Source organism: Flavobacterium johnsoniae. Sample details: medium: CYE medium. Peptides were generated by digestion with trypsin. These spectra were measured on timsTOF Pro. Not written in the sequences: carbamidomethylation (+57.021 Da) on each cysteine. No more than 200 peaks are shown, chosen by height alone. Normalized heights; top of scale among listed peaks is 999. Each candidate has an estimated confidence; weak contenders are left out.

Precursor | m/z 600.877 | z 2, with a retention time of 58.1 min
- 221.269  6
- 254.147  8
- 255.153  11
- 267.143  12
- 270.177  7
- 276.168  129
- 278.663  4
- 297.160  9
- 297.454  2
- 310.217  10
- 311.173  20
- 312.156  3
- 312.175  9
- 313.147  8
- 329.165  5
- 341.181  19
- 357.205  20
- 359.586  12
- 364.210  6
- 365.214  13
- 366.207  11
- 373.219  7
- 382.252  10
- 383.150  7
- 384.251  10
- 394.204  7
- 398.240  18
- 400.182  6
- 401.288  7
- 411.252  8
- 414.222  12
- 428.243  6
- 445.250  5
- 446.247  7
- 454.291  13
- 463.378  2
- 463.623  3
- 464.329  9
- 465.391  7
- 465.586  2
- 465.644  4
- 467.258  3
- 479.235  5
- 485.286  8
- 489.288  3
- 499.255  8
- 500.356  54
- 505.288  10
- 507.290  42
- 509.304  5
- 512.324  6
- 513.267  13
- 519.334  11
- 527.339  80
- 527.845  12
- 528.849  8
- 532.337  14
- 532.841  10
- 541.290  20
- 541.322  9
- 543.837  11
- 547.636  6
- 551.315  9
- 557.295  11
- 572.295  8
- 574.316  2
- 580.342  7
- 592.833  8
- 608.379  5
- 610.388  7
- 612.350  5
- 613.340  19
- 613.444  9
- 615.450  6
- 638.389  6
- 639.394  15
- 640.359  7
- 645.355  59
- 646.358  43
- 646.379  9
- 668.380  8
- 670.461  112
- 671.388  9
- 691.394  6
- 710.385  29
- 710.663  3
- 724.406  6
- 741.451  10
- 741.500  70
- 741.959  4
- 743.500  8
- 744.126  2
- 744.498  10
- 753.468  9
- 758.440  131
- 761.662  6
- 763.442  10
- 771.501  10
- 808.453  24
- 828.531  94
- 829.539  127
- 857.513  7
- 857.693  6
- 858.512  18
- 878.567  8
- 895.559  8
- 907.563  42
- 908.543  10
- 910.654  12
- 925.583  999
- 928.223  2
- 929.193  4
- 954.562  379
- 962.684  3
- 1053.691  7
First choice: FKPSAGLVILR - high, 99%
Molecular formula: C57H97N15O13
Intensity explained: 49%
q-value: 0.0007
Measured neutral mass: 1199.739 Da
Peptide ends: one end was not made by the enzyme
Order taken from the database: I9-R11
Peak assignments:
mz,ion
276.168,b2
373.219,b3
401.288,y3
454.291,y9-H2O++
500.356,y4
527.339,y10++
527.845,y10++ isotope
613.444,y5
670.461,y6
741.500,y7
828.531,y8
925.583,y9